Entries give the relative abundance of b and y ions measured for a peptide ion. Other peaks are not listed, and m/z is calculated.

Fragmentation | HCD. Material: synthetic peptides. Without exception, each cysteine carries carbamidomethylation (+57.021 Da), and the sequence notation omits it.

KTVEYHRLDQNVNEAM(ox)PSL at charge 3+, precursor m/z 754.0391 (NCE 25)
219.134 0.041 y_2
316.187 0.576 y_3
463.222 0.031 y_4
571.801 0.017 b_9++
742.386 0.072 b_12++
799.408 0.059 b_13++
863.929 0.150 b_14++
899.448 0.330 b_15++
972.965 1.000 b_16++

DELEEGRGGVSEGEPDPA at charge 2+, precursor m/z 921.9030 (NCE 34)
187.108 1.000 y_2
245.077 0.096 b_2
302.135 0.065 y_3
358.161 0.025 b_3
399.187 0.171 y_4
487.203 0.011 b_4
616.246 0.007 b_5
658.292 0.003 b_13++
829.369 0.042 b_7
886.390 0.006 b_8
943.412 0.013 b_9
1042.480 0.034 b_10
1129.512 0.017 b_11
1227.560 0.008 y_13
1258.555 0.025 b_12
1315.576 0.015 b_13
1356.603 0.006 y_14
1444.619 0.064 b_14
1541.671 0.002 b_15
1656.698 0.009 b_16

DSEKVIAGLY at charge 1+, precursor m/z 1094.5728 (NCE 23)
332.109 0.014 b_3
423.224 0.003 y_4
460.204 0.084 b_4
536.308 0.010 y_5
559.272 0.384 b_5
635.376 0.036 y_6
672.356 0.504 b_6
743.393 0.527 b_7
763.471 0.038 y_7
800.415 0.233 b_8
892.514 0.014 y_8
913.499 1.000 b_9
979.546 0.054 y_9

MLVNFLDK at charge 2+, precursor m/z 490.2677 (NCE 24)
147.113 0.021 y_1
245.132 0.446 b_2
262.140 0.053 y_2
344.200 0.039 b_3
368.205 0.019 y_6++
375.224 0.031 y_3
424.747 0.029 y_7++
458.243 0.008 b_4
522.292 0.049 y_4
605.312 0.007 b_5
636.335 0.248 y_5
718.396 0.010 b_6
735.404 1.000 y_6
833.423 0.004 b_7
848.488 0.318 y_7

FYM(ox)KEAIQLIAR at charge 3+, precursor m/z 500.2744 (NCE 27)
175.119 0.131 y_1
180.124 0.027 y_3++
236.666 0.037 y_4++
246.156 0.245 y_2
293.638 0.002 b_4++
300.695 0.047 y_5++
311.139 0.111 b_2
357.237 0.033 y_6++
358.160 0.025 b_5++
359.240 0.592 y_3
393.678 0.127 b_6++
450.220 0.063 b_7++
458.174 0.080 b_3
472.324 1.000 y_4
514.250 0.117 b_8++
521.324 0.154 y_9++
570.792 0.027 b_9++
594.842 0.542 y_10++
600.383 0.818 y_5
627.334 0.002 b_10++
676.374 0.248 y_11++
713.467 0.070 y_6
715.312 0.045 b_5
784.504 0.089 y_7
786.349 0.357 b_6
899.433 0.117 b_7
913.547 0.095 y_8
1027.492 0.040 b_8
1041.641 0.037 y_9
1140.576 0.007 b_9

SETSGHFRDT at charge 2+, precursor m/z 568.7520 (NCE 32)
120.066 0.081 y_1
217.082 0.783 b_2
318.130 0.121 b_3
338.164 0.196 y_5++
366.675 0.162 y_6++
391.194 0.158 y_3
410.191 0.383 y_7++
451.709 0.186 b_8++
460.715 0.672 y_8++
509.223 0.096 b_9++
525.236 0.095 y_9++
538.262 0.470 y_4
599.242 0.068 b_6
675.321 0.288 y_5
732.342 0.553 y_6
819.374 0.771 y_7
902.411 0.040 b_8
920.422 1.000 y_8

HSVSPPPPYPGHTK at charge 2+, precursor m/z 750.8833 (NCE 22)
225.098 0.388 b_2
324.167 0.265 b_3
411.199 0.665 b_4
539.294 0.207 y_5
545.788 0.187 y_10++
627.307 0.122 b_12++
677.831 0.165 b_13++
962.473 0.174 b_9
993.515 0.188 y_9
1090.568 1.000 y_10
1177.600 0.364 y_11
1276.668 0.435 y_12

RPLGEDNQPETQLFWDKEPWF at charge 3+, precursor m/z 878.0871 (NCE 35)
166.086 0.188 y_1
254.161 0.225 b_2
334.672 0.013 b_6++
352.166 0.260 y_2
367.245 0.143 b_3
391.693 0.154 b_7++
424.267 0.047 b_4
449.218 0.399 y_3
455.723 0.165 b_8++
504.249 0.052 b_9++
553.309 0.153 b_5
568.770 0.065 b_10++
578.261 0.040 y_4
619.294 0.086 b_11++
668.336 0.464 b_6
683.323 0.053 b_12++
739.865 0.067 b_13++
782.379 0.334 b_7
821.383 0.064 y_6
906.439 0.010 b_15++
910.438 1.000 b_8
1007.462 0.063 y_7
1092.521 0.078 b_18++
1136.533 0.145 b_10
1154.531 0.026 y_8
1237.581 0.059 b_11
1238.576 0.042 y_20++
1365.639 0.087 b_12
1478.723 0.047 b_13
1625.763 0.041 y_12
1625.792 0.041 b_14
1811.871 0.011 b_15

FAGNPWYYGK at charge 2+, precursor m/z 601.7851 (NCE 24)
147.113 0.034 y_1
204.134 0.124 y_2
219.113 0.526 b_2
276.134 0.101 b_3
367.198 0.163 y_3
390.177 0.297 b_4
407.200 0.200 y_6++
464.222 0.028 y_7++
487.230 0.008 b_5
492.732 0.007 y_8++
528.251 0.020 y_9++
530.261 0.126 y_4
673.309 0.022 b_6
716.340 0.059 y_5
813.393 1.000 y_6
836.373 0.024 b_7
927.436 0.103 y_7
984.457 0.868 y_8
999.436 0.023 b_8
1055.495 0.224 y_9

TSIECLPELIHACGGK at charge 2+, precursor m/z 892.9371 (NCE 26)
421.186 0.062 y_4
431.214 0.074 b_4
492.223 0.121 y_5
629.282 0.143 y_6
677.834 0.081 y_12++
704.328 0.087 b_6
742.355 0.150 y_13++
742.366 0.150 y_7
791.374 0.066 b_14++
798.897 0.105 y_14++
1081.546 1.000 y_10
1194.630 0.125 y_11
1354.661 0.189 y_12

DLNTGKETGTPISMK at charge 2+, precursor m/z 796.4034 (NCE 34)
147.113 1.000 y_1
229.118 0.423 b_2
278.153 0.383 y_2
343.161 0.243 b_3
365.185 0.924 y_3
444.209 0.141 b_4
478.269 0.058 y_4
501.230 0.053 b_5
546.292 0.085 y_10++
574.803 0.097 y_11++
575.322 0.752 y_5
625.326 0.168 y_12++
629.325 0.037 b_6
657.830 0.692 b_13++
676.370 0.095 y_6
682.348 0.202 y_13++
733.391 0.208 y_7
758.368 0.112 b_7
834.439 0.287 y_8
859.416 0.037 b_8
963.482 0.325 y_9
1017.485 0.141 b_10
1091.577 0.082 y_10
1148.598 0.229 y_11
1249.646 0.101 y_12
1314.654 0.038 b_13
1363.689 0.038 y_13

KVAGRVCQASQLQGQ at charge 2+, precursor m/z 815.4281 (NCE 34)
147.076 1.000 y_1
204.098 0.144 y_2
332.156 0.147 y_3
529.282 0.203 b_10++
593.311 0.310 b_11++
649.854 0.368 b_12++
713.883 0.264 b_13++
899.488 0.252 b_8
970.525 0.210 b_9
1185.616 0.250 b_11
1298.700 0.333 b_12

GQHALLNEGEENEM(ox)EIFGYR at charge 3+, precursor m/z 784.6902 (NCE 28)
175.119 0.028 y_1
323.146 0.008 b_3
338.182 0.010 y_2
394.183 0.015 b_4
395.204 0.057 y_3
507.267 0.023 b_5
542.272 0.089 y_4
620.352 0.029 b_6
655.356 0.039 y_5
711.318 0.014 b_13++
734.394 0.018 b_7
784.399 1.000 y_6
849.357 0.011 b_15++
863.437 0.021 b_8
920.458 0.019 b_9
931.434 0.034 y_7
1049.501 0.026 b_10
1060.477 0.013 y_8